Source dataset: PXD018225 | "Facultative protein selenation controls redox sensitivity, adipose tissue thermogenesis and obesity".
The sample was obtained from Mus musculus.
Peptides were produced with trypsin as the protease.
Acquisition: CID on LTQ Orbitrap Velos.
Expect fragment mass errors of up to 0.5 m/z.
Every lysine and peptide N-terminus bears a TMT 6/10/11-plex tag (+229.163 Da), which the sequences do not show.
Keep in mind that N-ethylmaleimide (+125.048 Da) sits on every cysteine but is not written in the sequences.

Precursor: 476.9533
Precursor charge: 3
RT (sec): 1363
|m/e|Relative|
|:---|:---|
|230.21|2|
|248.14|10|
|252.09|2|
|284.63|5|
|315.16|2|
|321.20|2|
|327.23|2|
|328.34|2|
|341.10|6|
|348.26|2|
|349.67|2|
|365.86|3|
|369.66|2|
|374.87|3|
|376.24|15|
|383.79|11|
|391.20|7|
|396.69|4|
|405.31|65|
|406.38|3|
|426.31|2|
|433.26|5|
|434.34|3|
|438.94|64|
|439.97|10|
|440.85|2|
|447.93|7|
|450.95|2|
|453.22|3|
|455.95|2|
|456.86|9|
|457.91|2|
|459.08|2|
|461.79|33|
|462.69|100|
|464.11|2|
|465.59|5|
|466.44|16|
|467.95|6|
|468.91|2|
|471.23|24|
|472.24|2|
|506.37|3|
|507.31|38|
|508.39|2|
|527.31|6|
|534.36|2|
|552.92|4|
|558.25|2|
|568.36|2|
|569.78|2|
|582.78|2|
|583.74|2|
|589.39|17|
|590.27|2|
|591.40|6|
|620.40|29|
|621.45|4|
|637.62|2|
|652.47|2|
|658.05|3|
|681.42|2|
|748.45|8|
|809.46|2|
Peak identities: 462.69: y6^2+; 507.31: y2; 461.79: b6^2+; 620.40: y3-H2O; 471.23: precursor-H2O^3+; 376.24: y1; 527.31: b7^2+; 621.45: y3-H2O isotope; 506.37: b2; 508.39: y2 isotope
Interpretation: YIAITMMK
Est. probability: 0.45
Measured neutral mass: 1427.838 Da